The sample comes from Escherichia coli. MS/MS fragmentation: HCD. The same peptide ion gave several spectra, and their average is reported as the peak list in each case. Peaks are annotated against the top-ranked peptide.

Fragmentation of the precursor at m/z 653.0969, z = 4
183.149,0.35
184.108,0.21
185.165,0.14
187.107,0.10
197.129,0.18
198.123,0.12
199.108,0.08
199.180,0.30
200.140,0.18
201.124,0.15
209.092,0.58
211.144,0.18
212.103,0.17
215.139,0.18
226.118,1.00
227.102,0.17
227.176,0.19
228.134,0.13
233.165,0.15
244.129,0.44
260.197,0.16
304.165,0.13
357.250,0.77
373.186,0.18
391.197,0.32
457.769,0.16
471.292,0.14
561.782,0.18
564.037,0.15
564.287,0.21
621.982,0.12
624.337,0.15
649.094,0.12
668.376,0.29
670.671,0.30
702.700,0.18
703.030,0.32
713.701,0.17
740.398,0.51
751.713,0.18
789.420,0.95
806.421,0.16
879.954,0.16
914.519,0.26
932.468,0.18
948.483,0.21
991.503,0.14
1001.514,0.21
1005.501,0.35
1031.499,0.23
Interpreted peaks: 260.197 y2, 357.250 y3, 471.292 y4, 668.376 y11++, 702.700 y17+++, 740.398 y18+++, 624.337 y20++++, 244.129 b2, 391.197 b3, 1001.514 b16++, 713.701 b17+++, 751.713 b18+++, 226.118 b2-H2O, 227.102 b2-NH3, 373.186 b3-H2O, 564.287 b9-H2O++, 183.149 int PL-CO, 184.108 int NP-CO, 197.129 int PV, 211.144 int PL, 212.103 int NP, 703.030 y17+++ 13C
Matches:
1. DKFIC[+57.0215]DRPLEVRPVEFHNPLK, 0.90
Modified residues: carbamidomethylation on C5 | Chemical formula: C118H185N33O32S | Protein match: Acyl-CoA thioesterase 2 (tesB, P0AGG2) | Location: 150-170 | Taxon: Escherichia coli